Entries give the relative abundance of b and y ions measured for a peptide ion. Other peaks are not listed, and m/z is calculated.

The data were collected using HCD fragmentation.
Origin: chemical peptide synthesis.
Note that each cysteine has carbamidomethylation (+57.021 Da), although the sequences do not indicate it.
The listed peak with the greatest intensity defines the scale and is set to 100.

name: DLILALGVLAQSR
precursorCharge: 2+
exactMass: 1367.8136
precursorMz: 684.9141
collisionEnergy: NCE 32
mz_values: [175.119, 229.118, 262.151, 342.202, 390.210, 455.286, 461.247, 526.324, 574.331, 639.408, 673.399, 696.429, 730.421, 795.497, 843.505, 914.542, 1027.626, 1140.710]
intensity_values: [4, 37, 6, 41, 9, 16, 21, 23, 22, 3, 17, 5, 100, 3, 54, 57, 44, 5]
ion: ["y1", "b2", "y2", "b3", "y3", "b4", "y4", "b5", "y5", "b6", "y6", "b7", "y7", "b8", "y8", "y9", "y10", "y11"]

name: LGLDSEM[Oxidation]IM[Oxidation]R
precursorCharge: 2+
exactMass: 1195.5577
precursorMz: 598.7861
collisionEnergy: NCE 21
mz_values: [171.113, 175.119, 284.197, 322.154, 399.224, 399.678, 435.238, 457.191, 486.256, 513.733, 542.244, 582.274, 615.298, 711.316, 762.334, 798.348, 875.418, 913.375, 1022.453, 1026.459, 1083.481]
intensity_values: [17, 22, 29, 22, 53, 1, 15, 8, 9, 76, 44, 25, 7, 30, 6, 67, 8, 100, 14, 12, 26]
ion: ["b2", "y1", "b3", "y2", "b4", "y6++", "y3", "y7++", "b5", "y8++", "y9++", "y4", "b6", "y5", "b7", "y6", "b8", "y7", "b9", "y8", "y9"]

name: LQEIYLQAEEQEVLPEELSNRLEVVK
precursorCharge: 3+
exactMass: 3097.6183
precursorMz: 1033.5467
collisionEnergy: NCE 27
mz_values: [147.113, 242.150, 246.181, 371.193, 484.277, 647.340, 706.891, 760.424, 763.433, 812.967, 941.518, 1006.039, 1070.560, 1106.079, 1170.108, 1226.650, 1308.182, 1364.724, 1412.774]
intensity_values: [11, 57, 6, 70, 27, 31, 32, 25, 24, 7, 32, 25, 59, 100, 87, 90, 87, 32, 30]
ion: ["y1", "b2", "y2", "b3", "b4", "b5", "y12++", "b6", "y13++", "y14++", "y16++", "y17++", "y18++", "y19++", "y20++", "y21++", "y22++", "y23++", "y12"]

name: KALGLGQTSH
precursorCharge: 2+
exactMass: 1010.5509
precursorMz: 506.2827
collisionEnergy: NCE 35
mz_values: [156.077, 200.139, 243.109, 270.679, 313.223, 321.664, 334.708, 344.156, 370.245, 406.717, 442.235, 472.215, 483.329, 529.237, 540.350, 642.321, 668.409, 699.342, 769.457, 812.426, 856.489, 883.463]
intensity_values: [100, 16, 39, 1, 12, 1, 1, 31, 5, 1, 1, 4, 7, 34, 2, 10, 3, 38, 2, 26, 4, 17]
ion: ["y1", "b2", "y2", "b6++", "b3", "y6++", "b7++", "y3", "b4", "y8++", "y9++", "y4", "b5", "y5", "b6", "y6", "b7", "y7", "b8", "y8", "b9", "y9"]

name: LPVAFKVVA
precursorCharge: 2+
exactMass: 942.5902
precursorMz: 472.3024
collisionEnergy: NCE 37
mz_values: [189.123, 211.144, 310.213, 381.250, 415.760, 416.287, 528.318, 563.355, 634.392, 656.413, 733.461, 755.481, 830.513]
intensity_values: [74, 100, 15, 23, 78, 36, 18, 35, 83, 17, 33, 13, 5]
ion: ["y2", "b2", "b3", "b4", "y8++", "y4", "b5", "y5", "y6", "b6", "y7", "b7", "y8"]

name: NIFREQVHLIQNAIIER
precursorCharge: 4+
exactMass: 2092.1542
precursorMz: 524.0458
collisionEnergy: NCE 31
mz_values: [175.119, 209.126, 228.134, 265.668, 304.162, 417.246, 444.240, 460.258, 512.770, 521.951, 530.330, 569.312, 601.367, 622.683, 625.854, 660.346, 689.883, 715.410, 746.905, 782.423, 788.405, 838.965, 843.468, 887.473, 933.521, 956.552, 1024.532, 1137.616, 1250.700]
intensity_values: [16, 3, 3, 3, 14, 100, 1, 2, 28, 2, 62, 29, 6, 3, 25, 2, 45, 5, 66, 32, 2, 1, 1, 8, 1, 1, 5, 4, 2]
ion: ["y1", "y3++", "b2", "y4++", "y2", "y3", "b7++", "b11+++", "b8++", "b13+++", "y4", "b9++", "y5", "y15+++", "b10++", "b5", "b11++", "y6", "b12++", "b13++", "b6", "b14++", "y7", "b7", "y15++", "y8", "b8", "b9", "b10"]

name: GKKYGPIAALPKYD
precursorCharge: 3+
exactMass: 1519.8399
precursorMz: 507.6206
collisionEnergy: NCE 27
mz_values: [134.045, 186.124, 261.632, 297.108, 314.219, 316.182, 318.174, 353.692, 372.724, 389.211, 408.242, 425.203, 443.761, 477.282, 494.279, 500.303, 522.256, 534.303, 548.829, 612.877, 631.356, 635.340, 668.369, 694.408, 706.377, 744.440, 777.414, 815.477, 886.515, 890.498, 999.599]
intensity_values: [3, 6, 7, 11, 2, 5, 6, 1, 23, 9, 22, 6, 25, 3, 2, 16, 100, 4, 1, 6, 4, 19, 9, 1, 22, 10, 25, 8, 11, 3, 7]
ion: ["y1", "b2", "y4++", "y2", "b3", "b6++", "y5++", "y6++", "b7++", "y7++", "b8++", "y3", "b9++", "b4", "y9++", "b10++", "y4", "b5", "b11++", "b12++", "b6", "y5", "y12++", "b13++", "y6", "b7", "y7", "b8", "b9", "y8", "b10"]

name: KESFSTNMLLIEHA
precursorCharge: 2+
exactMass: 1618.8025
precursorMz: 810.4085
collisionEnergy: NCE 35
mz_values: [227.114, 258.145, 345.177, 356.156, 397.688, 463.208, 469.241, 492.245, 519.750, 576.292, 579.277, 582.325, 680.325, 695.409, 765.885, 794.368, 826.449, 925.408, 940.492, 1038.492, 1041.540, 1128.572, 1151.577, 1264.661, 1275.640, 1362.672, 1393.703]
intensity_values: [100, 12, 7, 31, 1, 3, 19, 4, 3, 1, 3, 15, 2, 7, 2, 7, 4, 11, 3, 13, 3, 6, 12, 4, 1, 4, 2]
ion: ["y2", "b2", "b3", "y3", "b7++", "b8++", "y4", "b4", "b9++", "b10++", "b5", "y5", "b6", "y6", "b13++", "b7", "y7", "b8", "y8", "b9", "y9", "y10", "b10", "b11", "y11", "y12", "b12"]

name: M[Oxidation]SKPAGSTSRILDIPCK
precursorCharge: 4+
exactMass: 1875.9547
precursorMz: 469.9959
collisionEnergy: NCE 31
mz_values: [147.113, 202.602, 230.615, 235.075, 259.144, 294.644, 307.143, 363.170, 404.196, 505.605, 507.792, 510.251, 517.280, 524.280, 531.260, 548.303, 551.308, 566.793, 577.314, 588.281, 601.832, 623.335, 632.307, 645.348, 673.858, 680.848, 709.377, 737.390, 745.391, 757.903, 858.475, 1014.576]
intensity_values: [12, 13, 1, 4, 1, 1, 18, 4, 100, 22, 1, 2, 30, 2, 2, 3, 22, 2, 1, 3, 27, 1, 7, 12, 20, 18, 10, 3, 2, 39, 1, 2]
ion: ["y1", "y3++", "b4++", "b2", "y4++", "b6++", "y2", "b3", "y3", "y14+++", "y8++", "b10++", "y4", "b15+++", "b5", "y15+++", "y9++", "b11++", "y16+++", "b6", "y10++", "b12++", "y5", "y11++", "y12++", "b13++", "y13++", "b14++", "y6", "y14++", "y7", "y8"]

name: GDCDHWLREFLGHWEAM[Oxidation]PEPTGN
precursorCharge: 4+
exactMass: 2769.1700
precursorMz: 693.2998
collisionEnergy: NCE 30
mz_values: [133.061, 173.056, 190.082, 291.130, 333.086, 388.183, 520.722, 585.172, 585.243, 603.935, 614.278, 646.950, 658.777, 670.629, 715.320, 719.640, 743.830, 771.252, 795.005, 812.360, 813.371, 905.399, 969.921, 1005.439, 1078.957, 1192.005, 1429.632, 1486.653]
intensity_values: [71, 60, 49, 10, 2, 58, 3, 5, 4, 8, 7, 37, 5, 93, 6, 100, 8, 3, 7, 27, 14, 15, 25, 47, 62, 11, 5, 5]
ion: ["y1", "b2", "y2", "y3", "b3", "y4", "b8++", "b5", "b9++", "b14+++", "y6", "b15+++", "b10++", "b16+++", "b11++", "b17+++", "b12++", "b6", "b19+++", "b13++", "y20+++", "b14++", "b15++", "b16++", "b17++", "b19++", "b11", "b12"]